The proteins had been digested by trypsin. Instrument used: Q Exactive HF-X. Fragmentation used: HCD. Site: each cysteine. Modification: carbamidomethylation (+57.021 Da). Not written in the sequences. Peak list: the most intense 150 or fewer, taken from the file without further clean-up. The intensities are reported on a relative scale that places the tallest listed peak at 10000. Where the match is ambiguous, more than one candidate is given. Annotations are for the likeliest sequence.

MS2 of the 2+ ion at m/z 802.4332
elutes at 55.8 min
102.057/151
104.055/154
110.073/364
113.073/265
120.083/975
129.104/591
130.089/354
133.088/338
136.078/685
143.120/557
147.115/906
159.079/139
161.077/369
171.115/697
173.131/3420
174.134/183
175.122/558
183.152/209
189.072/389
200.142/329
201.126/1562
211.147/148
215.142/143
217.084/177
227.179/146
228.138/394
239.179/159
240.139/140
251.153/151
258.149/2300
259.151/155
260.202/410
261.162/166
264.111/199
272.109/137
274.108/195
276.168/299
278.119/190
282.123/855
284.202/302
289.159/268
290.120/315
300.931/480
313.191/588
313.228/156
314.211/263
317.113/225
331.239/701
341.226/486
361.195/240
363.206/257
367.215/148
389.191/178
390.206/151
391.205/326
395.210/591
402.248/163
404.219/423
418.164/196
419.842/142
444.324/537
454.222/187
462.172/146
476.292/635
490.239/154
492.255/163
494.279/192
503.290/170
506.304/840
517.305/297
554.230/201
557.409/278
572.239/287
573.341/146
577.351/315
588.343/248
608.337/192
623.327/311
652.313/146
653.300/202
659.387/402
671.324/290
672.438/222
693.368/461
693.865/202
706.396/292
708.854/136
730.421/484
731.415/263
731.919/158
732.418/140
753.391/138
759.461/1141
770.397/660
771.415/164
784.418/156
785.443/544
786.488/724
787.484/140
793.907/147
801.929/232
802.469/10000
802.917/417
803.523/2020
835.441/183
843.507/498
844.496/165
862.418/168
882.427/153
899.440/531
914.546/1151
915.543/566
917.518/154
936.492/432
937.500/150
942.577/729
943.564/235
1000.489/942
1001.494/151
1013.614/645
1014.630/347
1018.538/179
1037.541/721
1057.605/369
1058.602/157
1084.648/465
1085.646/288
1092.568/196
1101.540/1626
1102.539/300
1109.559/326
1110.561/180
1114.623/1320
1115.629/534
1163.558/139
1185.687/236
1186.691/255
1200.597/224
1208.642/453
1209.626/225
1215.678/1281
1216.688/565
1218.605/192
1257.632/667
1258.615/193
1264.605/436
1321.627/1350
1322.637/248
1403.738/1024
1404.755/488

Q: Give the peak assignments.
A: 147.115 y1, 260.202 y2, 331.239 y3, 444.324 y4, 557.409 y5, 672.438 y6, 786.488 y7, 942.577 y9, 1057.605 y10, 1114.623 y11, 1215.678 y12, 608.337 y12^2, 1403.738 y14, 201.126 b2, 258.149 b3, 389.191 b4, 490.239 b5, 129.104 y1-H2O, 130.089 y1-NH3, 313.228 y3-H2O, 314.211 y3-NH3, 693.368 y14-H2O^2, 240.139 b3-H2O, 173.131 a2, 361.195 a4, 272.109 int. GMT-H2O, 274.108 int. TGD, 290.120 int. GMT, 104.055 immonium M, 174.134 a2 M+1, 259.151 b3 M+1, 693.865 y14-H2O^2 M+1, 787.484 y7 M+1, 1058.602 y10 M+1, 1115.629 y11 M+1, 1216.688 y12 M+1

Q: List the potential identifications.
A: TVGMTGDGVNDILALK
P(correct): 0.99
Probable co-eluting peptide: GLIGYTTEFM(ox)SLTR (2+), giving 171.115 b2, 175.122 y1, 284.202 b3, 341.226 b4, 476.292 y4, 623.327 y5, 770.397 y6, 899.440 y7, 1000.489 y8, 1101.540 y9, 1264.605 y10, 1321.627 y11